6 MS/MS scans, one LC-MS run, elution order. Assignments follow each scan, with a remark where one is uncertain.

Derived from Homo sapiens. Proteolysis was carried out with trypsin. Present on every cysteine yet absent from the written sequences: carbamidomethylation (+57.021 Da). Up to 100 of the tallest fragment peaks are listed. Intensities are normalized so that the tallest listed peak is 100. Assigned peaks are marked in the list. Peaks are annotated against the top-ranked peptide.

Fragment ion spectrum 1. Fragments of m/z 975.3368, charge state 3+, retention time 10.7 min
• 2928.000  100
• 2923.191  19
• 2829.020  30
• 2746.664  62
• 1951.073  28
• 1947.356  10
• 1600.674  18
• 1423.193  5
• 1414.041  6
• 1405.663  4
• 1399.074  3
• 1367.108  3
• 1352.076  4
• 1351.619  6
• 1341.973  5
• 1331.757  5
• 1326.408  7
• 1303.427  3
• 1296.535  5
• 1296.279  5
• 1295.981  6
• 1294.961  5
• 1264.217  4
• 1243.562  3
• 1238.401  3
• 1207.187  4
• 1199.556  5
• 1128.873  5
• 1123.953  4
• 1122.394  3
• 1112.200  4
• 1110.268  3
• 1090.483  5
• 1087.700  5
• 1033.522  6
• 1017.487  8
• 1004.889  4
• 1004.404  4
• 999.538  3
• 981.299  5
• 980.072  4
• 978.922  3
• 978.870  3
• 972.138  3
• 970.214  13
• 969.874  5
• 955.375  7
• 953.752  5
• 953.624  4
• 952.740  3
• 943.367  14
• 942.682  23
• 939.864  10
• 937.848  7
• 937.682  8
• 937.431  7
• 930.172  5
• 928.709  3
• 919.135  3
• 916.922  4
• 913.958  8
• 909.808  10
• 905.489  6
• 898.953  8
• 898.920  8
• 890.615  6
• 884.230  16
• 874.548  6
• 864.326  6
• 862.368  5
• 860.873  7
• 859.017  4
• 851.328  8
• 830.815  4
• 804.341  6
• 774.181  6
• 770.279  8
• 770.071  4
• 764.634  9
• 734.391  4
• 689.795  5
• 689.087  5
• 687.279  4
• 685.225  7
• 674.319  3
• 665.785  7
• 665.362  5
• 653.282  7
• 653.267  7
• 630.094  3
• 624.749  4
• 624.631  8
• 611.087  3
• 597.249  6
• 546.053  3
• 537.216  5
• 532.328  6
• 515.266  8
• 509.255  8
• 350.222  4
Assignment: unknown

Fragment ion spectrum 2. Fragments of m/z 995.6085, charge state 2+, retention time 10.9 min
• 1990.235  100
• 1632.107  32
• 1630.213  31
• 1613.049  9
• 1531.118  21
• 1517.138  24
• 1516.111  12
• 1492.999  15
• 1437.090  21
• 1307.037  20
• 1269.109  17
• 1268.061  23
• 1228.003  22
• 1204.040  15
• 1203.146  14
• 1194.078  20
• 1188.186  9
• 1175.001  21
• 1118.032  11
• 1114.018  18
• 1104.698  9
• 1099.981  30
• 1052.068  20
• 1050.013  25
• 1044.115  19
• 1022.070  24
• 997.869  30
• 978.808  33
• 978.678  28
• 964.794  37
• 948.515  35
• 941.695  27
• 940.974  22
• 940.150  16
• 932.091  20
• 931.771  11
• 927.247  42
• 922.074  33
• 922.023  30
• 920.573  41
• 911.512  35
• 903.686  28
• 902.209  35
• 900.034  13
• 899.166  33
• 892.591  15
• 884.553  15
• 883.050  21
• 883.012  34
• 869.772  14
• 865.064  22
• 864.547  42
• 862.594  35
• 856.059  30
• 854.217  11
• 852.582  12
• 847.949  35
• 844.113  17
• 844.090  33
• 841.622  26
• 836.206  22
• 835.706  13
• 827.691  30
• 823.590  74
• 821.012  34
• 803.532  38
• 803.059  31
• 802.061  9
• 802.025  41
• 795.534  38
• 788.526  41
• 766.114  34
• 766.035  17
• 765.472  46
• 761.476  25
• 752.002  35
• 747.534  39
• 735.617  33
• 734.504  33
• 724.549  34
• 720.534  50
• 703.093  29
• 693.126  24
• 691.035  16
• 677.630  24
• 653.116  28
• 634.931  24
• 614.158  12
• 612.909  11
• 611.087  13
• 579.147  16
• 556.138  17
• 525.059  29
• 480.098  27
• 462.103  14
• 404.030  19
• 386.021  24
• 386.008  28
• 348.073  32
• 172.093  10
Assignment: unknown

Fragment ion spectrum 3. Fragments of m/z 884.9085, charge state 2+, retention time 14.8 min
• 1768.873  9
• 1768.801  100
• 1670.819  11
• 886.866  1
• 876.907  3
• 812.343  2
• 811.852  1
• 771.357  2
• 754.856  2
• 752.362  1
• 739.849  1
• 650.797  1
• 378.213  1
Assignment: unidentified

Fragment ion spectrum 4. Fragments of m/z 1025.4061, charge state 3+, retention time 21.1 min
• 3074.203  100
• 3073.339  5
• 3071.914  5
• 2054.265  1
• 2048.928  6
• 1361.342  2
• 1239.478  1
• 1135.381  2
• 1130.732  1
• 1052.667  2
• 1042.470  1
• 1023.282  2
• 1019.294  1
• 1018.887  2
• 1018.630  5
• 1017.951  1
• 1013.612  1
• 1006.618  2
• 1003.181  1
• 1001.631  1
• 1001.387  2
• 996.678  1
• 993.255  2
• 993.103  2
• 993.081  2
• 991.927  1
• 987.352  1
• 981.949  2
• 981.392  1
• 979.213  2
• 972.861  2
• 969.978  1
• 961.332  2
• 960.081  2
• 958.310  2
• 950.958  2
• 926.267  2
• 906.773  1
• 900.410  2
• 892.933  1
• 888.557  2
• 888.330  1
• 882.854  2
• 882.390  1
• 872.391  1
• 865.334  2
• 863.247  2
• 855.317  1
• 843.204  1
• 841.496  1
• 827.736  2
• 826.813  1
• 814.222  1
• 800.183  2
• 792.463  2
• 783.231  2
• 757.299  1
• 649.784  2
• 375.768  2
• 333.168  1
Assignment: no confident match

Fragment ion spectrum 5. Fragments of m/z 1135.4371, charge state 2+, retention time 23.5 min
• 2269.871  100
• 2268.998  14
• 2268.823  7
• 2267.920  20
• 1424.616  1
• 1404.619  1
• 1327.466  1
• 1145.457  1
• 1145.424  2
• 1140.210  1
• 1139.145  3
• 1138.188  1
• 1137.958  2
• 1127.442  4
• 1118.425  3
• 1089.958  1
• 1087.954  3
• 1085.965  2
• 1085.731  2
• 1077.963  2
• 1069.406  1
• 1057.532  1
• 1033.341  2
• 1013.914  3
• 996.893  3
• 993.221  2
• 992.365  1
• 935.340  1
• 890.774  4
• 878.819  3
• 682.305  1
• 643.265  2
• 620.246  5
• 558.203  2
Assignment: none found

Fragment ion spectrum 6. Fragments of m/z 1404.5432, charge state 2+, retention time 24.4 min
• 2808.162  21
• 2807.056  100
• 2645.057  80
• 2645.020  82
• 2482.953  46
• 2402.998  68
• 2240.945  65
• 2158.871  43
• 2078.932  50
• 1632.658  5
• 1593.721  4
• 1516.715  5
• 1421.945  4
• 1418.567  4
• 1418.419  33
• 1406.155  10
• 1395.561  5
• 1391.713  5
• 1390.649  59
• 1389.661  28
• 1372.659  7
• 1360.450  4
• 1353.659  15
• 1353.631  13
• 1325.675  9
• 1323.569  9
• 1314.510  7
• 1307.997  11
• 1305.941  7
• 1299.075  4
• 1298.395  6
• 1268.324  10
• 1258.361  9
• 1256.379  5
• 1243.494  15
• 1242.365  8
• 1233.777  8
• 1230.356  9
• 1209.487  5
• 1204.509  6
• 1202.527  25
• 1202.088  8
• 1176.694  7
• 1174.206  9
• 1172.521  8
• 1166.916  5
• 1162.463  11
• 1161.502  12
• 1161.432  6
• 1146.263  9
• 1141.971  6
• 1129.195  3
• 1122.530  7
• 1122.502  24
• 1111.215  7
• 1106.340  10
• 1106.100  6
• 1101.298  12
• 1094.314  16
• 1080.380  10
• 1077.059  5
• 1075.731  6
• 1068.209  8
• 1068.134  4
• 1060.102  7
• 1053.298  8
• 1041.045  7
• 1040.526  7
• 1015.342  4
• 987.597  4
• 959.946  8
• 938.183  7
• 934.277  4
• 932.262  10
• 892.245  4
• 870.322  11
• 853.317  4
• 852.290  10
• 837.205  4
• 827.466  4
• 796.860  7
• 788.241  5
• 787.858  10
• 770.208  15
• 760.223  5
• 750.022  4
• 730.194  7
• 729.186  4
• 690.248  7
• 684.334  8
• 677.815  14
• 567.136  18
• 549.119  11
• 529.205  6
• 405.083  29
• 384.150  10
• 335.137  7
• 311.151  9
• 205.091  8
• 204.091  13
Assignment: no confident match